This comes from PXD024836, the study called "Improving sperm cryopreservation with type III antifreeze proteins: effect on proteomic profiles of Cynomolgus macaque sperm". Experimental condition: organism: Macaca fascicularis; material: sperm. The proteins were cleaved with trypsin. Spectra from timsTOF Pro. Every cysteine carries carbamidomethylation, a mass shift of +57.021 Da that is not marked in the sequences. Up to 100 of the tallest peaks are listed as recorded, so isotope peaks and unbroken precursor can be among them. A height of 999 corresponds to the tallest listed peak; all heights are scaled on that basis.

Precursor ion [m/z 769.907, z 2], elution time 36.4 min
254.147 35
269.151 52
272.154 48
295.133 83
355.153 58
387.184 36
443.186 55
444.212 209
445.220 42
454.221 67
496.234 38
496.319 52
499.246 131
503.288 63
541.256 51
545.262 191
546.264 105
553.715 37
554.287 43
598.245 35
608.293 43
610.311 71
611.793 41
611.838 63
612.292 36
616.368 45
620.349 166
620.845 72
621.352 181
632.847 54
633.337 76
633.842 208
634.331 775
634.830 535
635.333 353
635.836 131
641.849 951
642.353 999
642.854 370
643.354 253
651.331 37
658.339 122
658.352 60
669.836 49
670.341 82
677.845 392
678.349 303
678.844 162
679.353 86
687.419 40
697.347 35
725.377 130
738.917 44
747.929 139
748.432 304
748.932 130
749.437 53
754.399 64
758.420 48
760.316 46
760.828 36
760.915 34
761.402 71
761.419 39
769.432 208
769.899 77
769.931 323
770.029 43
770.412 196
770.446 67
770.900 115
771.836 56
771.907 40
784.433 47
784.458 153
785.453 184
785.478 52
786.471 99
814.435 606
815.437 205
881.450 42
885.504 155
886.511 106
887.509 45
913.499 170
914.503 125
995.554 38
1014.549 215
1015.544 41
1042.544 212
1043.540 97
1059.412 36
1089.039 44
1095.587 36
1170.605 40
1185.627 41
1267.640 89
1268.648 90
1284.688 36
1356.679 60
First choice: AISPQEVGVLTGPDR [0.99]
PTMs: none | Elemental formula: C66H111N19O23 | Theoretical neutral mass: 1537.8100 Da
Fragment matches:
| m/z | ion |
|---|---|
| 444.212 | y4 |
| 545.262 | y5 |
| 658.352 | y6 |
| 814.435 | y8 |
| 913.499 | y9 |
| 1042.544 | y10 |
| 1170.605 | y11 |
| 1267.640 | y12 |
| 634.331 | y12 2+ |
| 677.845 | y13 2+ |
| 272.154 | b3 |
| 725.377 | b7 |
| 881.450 | b9 |
| 1095.587 | b11 |
| 254.147 | b3-H2O |
| 608.293 | b6-H2O |
| 760.915 | p-H2O 2+ |
| 761.402 | p-NH3 2+ |
| 610.311 | PQEVGV internal |
| 546.264 | y5 isotope |
| 634.830 | y12 2+ isotope |
| 635.333 | y12 2+ 2nd isotope |
| 635.836 | y12 2+ 3rd isotope |
| 678.349 | y13 2+ isotope |
| 761.419 | p-H2O 2+ isotope |
| 815.437 | y8 isotope |
| 914.503 | y9 isotope |
| 1043.540 | y10 isotope |
| 1268.648 | y12 isotope |